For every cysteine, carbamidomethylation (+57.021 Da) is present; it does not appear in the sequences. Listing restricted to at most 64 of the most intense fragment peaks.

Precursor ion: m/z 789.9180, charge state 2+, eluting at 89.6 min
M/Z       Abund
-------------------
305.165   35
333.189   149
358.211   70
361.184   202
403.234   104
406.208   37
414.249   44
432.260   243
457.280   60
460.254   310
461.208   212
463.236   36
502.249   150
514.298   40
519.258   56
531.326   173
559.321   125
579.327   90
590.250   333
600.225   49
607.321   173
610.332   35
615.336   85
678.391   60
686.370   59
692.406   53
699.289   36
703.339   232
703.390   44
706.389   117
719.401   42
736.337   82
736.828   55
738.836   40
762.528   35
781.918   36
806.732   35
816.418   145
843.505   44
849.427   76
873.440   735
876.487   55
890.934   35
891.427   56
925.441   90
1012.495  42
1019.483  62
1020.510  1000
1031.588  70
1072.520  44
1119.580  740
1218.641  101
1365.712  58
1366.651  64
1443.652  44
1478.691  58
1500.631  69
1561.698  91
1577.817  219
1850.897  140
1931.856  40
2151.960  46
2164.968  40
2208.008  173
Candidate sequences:
#1 GVGFVVFGLIEGNDR: almost certain
PTMs: none; Chemical formula: C72H111N19O21; Theoretical neutral mass: 1577.8202 Da; Error: +0.8 ppm; Intensity explained: 65%; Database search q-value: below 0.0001; Source protein: LOW QUALITY PROTEIN: complement C3 (LOC106586139, A0A1S3PMF1); Position in protein: 265-279; Observed mass: 1577.821 Da; Residues the ladder does not order: G1-G3, G12-R15
Peak identities: y4+ 461.21, y5+ 590.25, y6+ 703.34, y7+ 816.42, y8+ 873.44, y9+ 1020.51, y10+ 1119.58, y11+ 1218.64, y12+ 1365.71, b4+ 361.18, b5+ 460.25, b6+ 559.32, b7+ 706.39, b9+ 876.49, y9-NH3++ 502.25, a4+ 333.19, a5+ 432.26, a6+ 531.33, a7+ 678.39, int(VGFV) 403.23

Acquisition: Protease used: trypsin. Data acquired on timsTOF Pro.